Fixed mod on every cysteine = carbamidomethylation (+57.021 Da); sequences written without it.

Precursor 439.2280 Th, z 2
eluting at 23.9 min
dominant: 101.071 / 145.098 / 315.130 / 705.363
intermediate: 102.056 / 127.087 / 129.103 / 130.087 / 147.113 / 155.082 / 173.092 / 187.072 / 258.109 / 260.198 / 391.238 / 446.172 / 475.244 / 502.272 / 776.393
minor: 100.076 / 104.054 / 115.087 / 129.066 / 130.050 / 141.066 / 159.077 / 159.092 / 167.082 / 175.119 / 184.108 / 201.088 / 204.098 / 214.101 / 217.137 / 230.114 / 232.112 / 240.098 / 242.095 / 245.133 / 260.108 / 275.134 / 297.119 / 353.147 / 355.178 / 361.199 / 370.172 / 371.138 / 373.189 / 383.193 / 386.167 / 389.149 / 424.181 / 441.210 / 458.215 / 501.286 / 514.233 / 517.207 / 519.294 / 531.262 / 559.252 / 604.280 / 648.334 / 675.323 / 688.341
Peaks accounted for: y1 (147.113), y2 (260.198), y3 (391.238), y4 (519.294), y5 (648.334), y6 (705.363), y7 (776.393), b2 (173.092), b3 (230.114), y1-H2O (129.103), y1-NH3 (130.087), y4-H2O (501.286), y4-NH3 (502.272), y6-NH3 (688.341), b2-H2O (155.082), a2 (145.098), int(AG) (129.066), int(GE-CO) (159.077), int(GE) (187.072), int(ML-CO) (217.137), int(QM-CO) (232.112), int(EQ-H2O) (240.098), int(ML) (245.133), int(EQ) (258.109), int(QM) (260.108), int(GEQ-H2O) (297.119), int(GEQ) (315.130), int(EQM-H2O) (371.138), int(QML) (373.189), int(AGEQ) (386.167), int(EQM) (389.149), int(GEQM) (446.172), imm(Q) (101.071), imm(E) (102.056), imm(M) (104.054)
Sequence: TAGEQMLK
Confidence: very strong
Runners-up: none
Formula: C36H64N10O13S; Theoretical neutral mass: 876.4375 Da; Error: +4.5 ppm; Intensity explained: 86%; Backbone bonds with an ion: 7 of 7; Protein match: Substrate-binding domain-containing protein (FUT82_05760, A0A0B7GZW5)

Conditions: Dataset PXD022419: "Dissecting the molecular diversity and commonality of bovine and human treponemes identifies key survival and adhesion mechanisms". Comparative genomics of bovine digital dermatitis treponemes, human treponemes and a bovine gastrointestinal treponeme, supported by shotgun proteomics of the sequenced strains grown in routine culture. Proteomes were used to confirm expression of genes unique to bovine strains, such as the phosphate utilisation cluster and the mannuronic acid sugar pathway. The sample: material: cell pellet. Protease used: trypsin. Tandem mass spectra were obtained on Q Exactive.